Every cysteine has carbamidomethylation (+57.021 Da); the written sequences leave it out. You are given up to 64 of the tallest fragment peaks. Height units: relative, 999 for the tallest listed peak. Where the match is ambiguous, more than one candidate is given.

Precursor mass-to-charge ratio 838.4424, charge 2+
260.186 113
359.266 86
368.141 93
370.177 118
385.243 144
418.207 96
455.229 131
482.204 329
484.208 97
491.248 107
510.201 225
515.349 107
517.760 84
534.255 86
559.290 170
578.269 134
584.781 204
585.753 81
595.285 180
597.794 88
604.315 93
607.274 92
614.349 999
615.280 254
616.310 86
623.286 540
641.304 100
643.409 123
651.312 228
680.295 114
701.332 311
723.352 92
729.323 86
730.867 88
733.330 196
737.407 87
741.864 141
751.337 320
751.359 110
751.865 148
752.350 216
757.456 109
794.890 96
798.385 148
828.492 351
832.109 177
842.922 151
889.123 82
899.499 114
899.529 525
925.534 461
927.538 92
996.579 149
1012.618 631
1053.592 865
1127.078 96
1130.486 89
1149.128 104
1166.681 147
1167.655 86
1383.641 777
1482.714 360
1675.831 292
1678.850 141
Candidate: AAM[+15.9949]GYLGAPTIPELQK
Estimated confidence: strong
Could also be: n/a
Modifications: oxidation on M3
Elemental formula: C75H122N18O23S
Monoisotopic mass: 1674.8651 Da
Intensity explained: 38%
Bonds covered: 6 of 15
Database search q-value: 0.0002
Protein: Inosine-5'-monophosphate dehydrogenase (guaB, A0A0H3C768)
Location: 439-454
Species: Caulobacter vibrioides
Order taken from the database: A1-Y5, T10-I11, P12-K16
What each peak is:
482.204 a5
510.201 b5
559.290 b6-CH4SO
614.349 y5
616.310 b7-CH4SO
623.286 b6
680.295 b7
723.352 a8
733.330 b8-H2O
751.337 b8
828.492 y7
925.534 y8
996.579 y9
1053.592 y10
1166.681 y11
Another precursor seems to contribute: TNPGDGKETTEVATVLAANQGVVLK, 3+, precursor 838.11. Ions: y3 359.266, y6 643.409, y7 757.456, y9 899.529, y10 1012.618

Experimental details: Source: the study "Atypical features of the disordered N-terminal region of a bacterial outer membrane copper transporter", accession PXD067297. The sample was obtained from Caulobacter vibrioides NA1000. Experimental condition: strain: NA1000; medium: PYE. The digestion used trypsin. Measurements were performed with timsTOF Pro as the instrument.